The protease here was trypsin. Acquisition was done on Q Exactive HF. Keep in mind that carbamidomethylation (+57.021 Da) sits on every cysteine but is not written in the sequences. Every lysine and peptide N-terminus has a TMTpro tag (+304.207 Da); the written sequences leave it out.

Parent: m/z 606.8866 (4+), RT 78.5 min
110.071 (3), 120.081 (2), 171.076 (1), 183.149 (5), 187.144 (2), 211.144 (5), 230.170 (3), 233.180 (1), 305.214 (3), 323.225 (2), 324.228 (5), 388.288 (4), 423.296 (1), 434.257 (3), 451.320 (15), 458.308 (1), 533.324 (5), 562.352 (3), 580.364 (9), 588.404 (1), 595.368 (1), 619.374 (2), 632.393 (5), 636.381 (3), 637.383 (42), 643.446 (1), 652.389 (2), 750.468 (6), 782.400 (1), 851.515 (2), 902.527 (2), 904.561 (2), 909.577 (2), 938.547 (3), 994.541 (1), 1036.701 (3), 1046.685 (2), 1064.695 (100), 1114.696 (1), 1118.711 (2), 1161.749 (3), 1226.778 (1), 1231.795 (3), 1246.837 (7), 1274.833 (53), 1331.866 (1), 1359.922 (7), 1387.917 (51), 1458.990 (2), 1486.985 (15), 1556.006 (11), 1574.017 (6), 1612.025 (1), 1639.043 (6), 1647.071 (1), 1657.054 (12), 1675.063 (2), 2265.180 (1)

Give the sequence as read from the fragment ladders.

The precursor, m/z 606.8866 with charge state 4+, has neutral mass 2423.517 Da.

Series: y; read from: C-terminus; start: water plus a proton (19.018):
y1 451.320: +432.302 = K(+304.21)
y2 580.364: +129.044 = E
y3 637.383: +57.019 = G
y4 750.468: +113.085 = L/I
y5 851.515: +101.047 = T
y6 938.547: +87.032 = S
Delta (MH+ - last y): 1485.98 = a gap, not read here

b-ion ladder, read starting at the N-terminus, from a single proton (1.007):
b1 434.257: +433.250 = E with the terminal +304.21
b2 533.324: +99.067 = V
b3 632.393: +99.069 = V
b4 1064.695: +432.302 = K(+304.21)
b5 1161.749: +97.054 = P
b6 1274.833: +113.084 = L/I
b7 1387.917: +113.084 = L/I
b8 1486.985: +99.068 = V
b9 1574.017: +87.032 = S
b10 1675.063: +101.046 = T

The match is EVVKPLLVSTLGEK (calculated mass 2423.518 Da). Note that the steps do not separate L from I.

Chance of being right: 99%
Peak assignments: 183.149 int. PL-28 | 211.144 int. PL | 305.214 intact tag | 324.228 int. PLL | 423.296 int. PLLV | 434.257 b1 | 451.320 y1 | 533.324 b2 | 562.352 y2-18 | 580.364 y2 | 619.374 y3-18 | 632.393 b3 | 637.383 y3 | 643.446 int. KPL | 750.468 y4 | 851.515 y5 | 938.547 y6 | 1036.701 a4 | 1046.685 b4-18 | 1064.695 b4 | 1161.749 b5 | 1246.837 a6 | 1274.833 b6 | 1359.922 a7 | 1387.917 b7 | 1458.990 a8 | 1486.985 b8 | 1556.006 b9-18 | 1574.017 b9 | 1647.071 a10 | 1657.054 b10-18 | 1675.063 b10